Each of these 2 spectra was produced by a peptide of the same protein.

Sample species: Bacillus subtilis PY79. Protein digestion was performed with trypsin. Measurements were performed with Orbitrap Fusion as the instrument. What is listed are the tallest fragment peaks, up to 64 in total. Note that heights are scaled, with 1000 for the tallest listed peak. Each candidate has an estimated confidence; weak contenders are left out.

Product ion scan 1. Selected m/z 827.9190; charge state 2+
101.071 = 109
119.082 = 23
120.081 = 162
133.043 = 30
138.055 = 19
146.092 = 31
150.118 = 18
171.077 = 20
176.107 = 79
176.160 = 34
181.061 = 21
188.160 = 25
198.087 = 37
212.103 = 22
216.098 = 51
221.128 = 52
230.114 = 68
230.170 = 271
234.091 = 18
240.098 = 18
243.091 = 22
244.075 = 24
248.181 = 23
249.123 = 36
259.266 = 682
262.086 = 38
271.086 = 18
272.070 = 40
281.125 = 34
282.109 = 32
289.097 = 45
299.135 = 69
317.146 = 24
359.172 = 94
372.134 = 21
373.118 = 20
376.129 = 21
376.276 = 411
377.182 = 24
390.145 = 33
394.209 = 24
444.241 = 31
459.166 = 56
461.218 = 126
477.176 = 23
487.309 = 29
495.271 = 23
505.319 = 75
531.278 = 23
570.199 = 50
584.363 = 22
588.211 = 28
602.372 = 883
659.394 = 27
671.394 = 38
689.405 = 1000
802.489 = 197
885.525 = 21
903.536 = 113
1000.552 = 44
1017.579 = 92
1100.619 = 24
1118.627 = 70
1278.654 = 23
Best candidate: FTQC(+57.02)TNTISPEK(+229.16) - very high
Fragment assignments:
m/z 376.276: y1
m/z 505.319: y2
m/z 602.372: y3
m/z 689.405: y4
m/z 802.489: y5
m/z 903.536: y6
m/z 1017.579: y7
m/z 1118.627: y8
m/z 1278.654: y9
m/z 249.123: b2
m/z 377.182: b3
m/z 487.309: y2-H2O
m/z 584.363: y3-H2O
m/z 671.394: y4-H2O
m/z 885.525: y6-H2O
m/z 1000.552: y7-NH3
m/z 1100.619: y8-H2O
m/z 359.172: b3-H2O
m/z 221.128: a2
m/z 198.087: internal-TN-H2O
m/z 212.103: internal-TQ-H2O
m/z 216.098: internal-TN
m/z 230.114: internal-TQ
m/z 234.091: internal-C(+57.02)T-CO
m/z 244.075: internal-C(+57.02)T-H2O
m/z 262.086: internal-C(+57.02)T
m/z 289.097: internal-QC(+57.02)
m/z 299.135: internal-TNT-H2O
m/z 317.146: internal-TNT
m/z 372.134: internal-TQC(+57.02)-H2O
m/z 376.129: internal-C(+57.02)TN
m/z 390.145: internal-TQC(+57.02)
m/z 477.176: internal-C(+57.02)TNT
m/z 101.071: imm Q
m/z 120.081: imm F
m/z 133.043: imm C(cam)
m/z 230.170: intact tag

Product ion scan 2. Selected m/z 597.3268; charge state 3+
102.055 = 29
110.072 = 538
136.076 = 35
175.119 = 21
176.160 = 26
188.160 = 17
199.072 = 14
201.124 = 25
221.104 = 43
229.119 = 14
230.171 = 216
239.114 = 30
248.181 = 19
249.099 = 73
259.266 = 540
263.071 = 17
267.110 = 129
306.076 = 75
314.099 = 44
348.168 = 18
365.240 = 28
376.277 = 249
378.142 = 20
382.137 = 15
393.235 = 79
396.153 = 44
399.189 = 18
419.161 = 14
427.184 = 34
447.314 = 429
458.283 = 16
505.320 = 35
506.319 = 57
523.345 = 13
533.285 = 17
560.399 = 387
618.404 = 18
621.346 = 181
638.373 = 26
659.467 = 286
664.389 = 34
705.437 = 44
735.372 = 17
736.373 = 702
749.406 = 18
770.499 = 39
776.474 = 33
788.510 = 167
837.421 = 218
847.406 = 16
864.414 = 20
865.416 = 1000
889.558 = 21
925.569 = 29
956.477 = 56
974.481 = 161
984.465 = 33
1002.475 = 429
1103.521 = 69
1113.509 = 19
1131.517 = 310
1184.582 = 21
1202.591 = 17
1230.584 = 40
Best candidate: (+229.16)-YLDDEHEVIAK(+229.16) - very high
Fragment assignments:
m/z 376.277: y1
m/z 447.314: y2
m/z 560.399: y3
m/z 659.467: y4
m/z 788.510: y5
m/z 925.569: y6
m/z 393.235: b1
m/z 506.319: b2
m/z 621.346: b3
m/z 736.373: b4
m/z 865.416: b5
m/z 1002.475: b6
m/z 1131.517: b7
m/z 1230.584: b8
m/z 770.499: y5-H2O
m/z 847.406: b5-H2O
m/z 984.465: b6-H2O
m/z 1113.509: b7-H2O
m/z 365.240: a1
m/z 837.421: a5
m/z 974.481: a6
m/z 1103.521: a7
m/z 1202.591: a8
m/z 201.124: internal-LD-CO
m/z 229.119: internal-LD
m/z 239.114: internal-EH-CO
m/z 249.099: internal-EH-H2O
m/z 267.110: internal-EH
m/z 378.142: internal-EHE-H2O
m/z 382.137: internal-DEH
m/z 396.153: internal-EHE
m/z 102.055: imm E
m/z 110.072: imm H
m/z 136.076: imm Y
m/z 230.171: intact tag

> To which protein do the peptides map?
Spore coat protein E (cotE, P14016).

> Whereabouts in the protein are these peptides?
FTQCTNTISPEK (19-30), YLDDEHEVIAK (96-106).

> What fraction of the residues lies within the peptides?
23 of 181 residues (13%).